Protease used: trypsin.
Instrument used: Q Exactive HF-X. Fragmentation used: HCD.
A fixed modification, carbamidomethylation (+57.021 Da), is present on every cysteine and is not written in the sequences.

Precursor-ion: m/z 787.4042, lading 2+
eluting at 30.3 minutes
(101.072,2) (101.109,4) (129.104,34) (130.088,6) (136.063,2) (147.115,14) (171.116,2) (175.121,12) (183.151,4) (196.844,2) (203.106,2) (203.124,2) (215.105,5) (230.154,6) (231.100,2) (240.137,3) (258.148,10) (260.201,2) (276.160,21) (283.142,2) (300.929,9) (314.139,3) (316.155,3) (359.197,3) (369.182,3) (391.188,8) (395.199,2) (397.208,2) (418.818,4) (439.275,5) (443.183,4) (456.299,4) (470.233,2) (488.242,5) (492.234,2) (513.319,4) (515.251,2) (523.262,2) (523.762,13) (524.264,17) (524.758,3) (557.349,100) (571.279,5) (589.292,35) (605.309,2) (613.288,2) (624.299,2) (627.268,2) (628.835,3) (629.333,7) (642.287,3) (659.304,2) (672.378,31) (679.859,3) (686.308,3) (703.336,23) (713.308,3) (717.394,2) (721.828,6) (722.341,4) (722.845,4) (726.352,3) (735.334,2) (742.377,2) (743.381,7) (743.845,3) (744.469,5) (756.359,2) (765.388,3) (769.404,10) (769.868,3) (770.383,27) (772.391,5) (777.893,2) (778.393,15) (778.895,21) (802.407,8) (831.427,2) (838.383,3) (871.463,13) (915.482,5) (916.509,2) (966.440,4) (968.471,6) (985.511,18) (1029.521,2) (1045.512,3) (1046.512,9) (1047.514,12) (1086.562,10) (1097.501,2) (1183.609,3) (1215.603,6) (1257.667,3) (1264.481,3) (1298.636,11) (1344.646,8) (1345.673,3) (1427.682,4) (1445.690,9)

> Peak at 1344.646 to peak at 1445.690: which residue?
The gap is 101.044, which matches threonine (T), residue mass 101.048.

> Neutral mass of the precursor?
It is 1572.794 Da, since (m/z − 1.00728) × 2 gives that value.

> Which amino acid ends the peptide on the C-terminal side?
Lysine, written K.

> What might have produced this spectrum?
KTEEGNLVNPTDEK
Chance of being right: 99%

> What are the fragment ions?
147.115 → y1
276.160 → y2
391.188 → y3
492.234 → y4
589.292 → y5
703.336 → y6
802.407 → y7
915.482 → y8
1029.521 → y9
1086.562 → y10
1215.603 → y11
1344.646 → y12
1445.690 → y13
230.154 → b2
359.197 → b3
488.242 → b4
659.304 → b6
772.391 → b7
871.463 → b8
985.511 → b9
1183.609 → b11
1298.636 → b12
1427.682 → b13
129.104 → y1-H2O
130.088 → y1-NH3
258.148 → y2-H2O
571.279 → y5-H2O
686.308 → y6-NH3
470.233 → b4-H2O
642.287 → b6-NH3
968.471 → b9-NH3
101.109 → a1
778.393 → precursor-H2O^2
778.895 → precursor-NH3^2
314.139 → internal-PTD
443.183 → internal-PTDE